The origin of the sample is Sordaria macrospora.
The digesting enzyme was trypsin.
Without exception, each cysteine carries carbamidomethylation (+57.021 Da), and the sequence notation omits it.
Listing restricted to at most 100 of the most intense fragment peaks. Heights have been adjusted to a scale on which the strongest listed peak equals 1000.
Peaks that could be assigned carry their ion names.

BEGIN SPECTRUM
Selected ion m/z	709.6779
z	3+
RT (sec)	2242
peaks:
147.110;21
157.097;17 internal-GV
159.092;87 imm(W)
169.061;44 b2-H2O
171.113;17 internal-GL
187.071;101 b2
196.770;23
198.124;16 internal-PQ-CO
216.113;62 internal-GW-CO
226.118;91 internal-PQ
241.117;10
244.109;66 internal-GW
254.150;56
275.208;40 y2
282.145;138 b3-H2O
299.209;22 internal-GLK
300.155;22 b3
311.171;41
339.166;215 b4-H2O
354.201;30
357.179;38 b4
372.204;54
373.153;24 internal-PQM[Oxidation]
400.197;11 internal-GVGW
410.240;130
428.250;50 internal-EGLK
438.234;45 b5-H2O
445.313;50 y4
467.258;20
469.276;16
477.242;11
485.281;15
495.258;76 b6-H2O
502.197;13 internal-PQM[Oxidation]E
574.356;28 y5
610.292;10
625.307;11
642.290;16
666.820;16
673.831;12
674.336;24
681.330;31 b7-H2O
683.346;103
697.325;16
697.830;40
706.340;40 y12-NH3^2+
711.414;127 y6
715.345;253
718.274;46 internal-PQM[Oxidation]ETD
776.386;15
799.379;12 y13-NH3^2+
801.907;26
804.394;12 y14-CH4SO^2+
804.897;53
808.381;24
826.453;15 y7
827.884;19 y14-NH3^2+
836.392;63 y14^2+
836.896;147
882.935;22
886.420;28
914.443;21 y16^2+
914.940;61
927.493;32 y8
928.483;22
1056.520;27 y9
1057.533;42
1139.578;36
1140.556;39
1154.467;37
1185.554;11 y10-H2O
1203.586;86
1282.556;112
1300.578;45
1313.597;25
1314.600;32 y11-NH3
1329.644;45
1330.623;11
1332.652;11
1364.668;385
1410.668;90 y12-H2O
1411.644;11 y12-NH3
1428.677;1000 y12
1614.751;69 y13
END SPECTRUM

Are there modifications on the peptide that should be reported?
Yes, modified as follows: oxidation on M10.

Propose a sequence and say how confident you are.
{"EGLGVGWPQM[Oxidation]ETDHEGLKK": "99%"}

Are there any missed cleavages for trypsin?
The number of missed sites is 1: after K18.

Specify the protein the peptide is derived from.
Adenosine 5'-monophosphoramidase HNT1 (SMACR_05912, A0A8S9A0D2), residues 122 to 140.

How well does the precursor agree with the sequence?
The deviation from the calculated m/z of 709.6774 is +0.8 ppm.